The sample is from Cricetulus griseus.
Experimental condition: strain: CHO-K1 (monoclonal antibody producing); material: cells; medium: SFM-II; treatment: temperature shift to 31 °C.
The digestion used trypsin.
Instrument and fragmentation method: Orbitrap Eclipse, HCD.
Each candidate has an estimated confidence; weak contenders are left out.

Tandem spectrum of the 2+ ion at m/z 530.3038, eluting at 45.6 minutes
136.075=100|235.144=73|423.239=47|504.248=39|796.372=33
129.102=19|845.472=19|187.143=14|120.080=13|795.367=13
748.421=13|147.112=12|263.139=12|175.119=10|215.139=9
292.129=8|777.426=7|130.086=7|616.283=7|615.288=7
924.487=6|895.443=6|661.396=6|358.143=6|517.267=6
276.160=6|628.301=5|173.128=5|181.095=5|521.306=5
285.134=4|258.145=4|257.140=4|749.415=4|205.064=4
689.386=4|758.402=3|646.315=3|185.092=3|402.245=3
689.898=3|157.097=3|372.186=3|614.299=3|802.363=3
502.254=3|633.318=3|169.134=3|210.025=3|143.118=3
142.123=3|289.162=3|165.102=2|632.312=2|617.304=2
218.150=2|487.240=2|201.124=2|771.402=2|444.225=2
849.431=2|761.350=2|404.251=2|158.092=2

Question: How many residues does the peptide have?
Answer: Residue count: 11.

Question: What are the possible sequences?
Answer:
1. LTPSGSISVAK, very high, 99%

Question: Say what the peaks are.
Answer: 147.112 (y1) | 218.150 (y2) | 404.251 (y4) | 661.396 (y7) | 748.421 (y8) | 845.472 (y9) | 423.239 (y9++) | 215.139 (b2) | 129.102 (y1-H2O) | 130.086 (y1-NH3) | 201.124 (y2-NH3) | 187.143 (a2) | 521.306 (parent-H2O++) | 258.145 (int(GSI))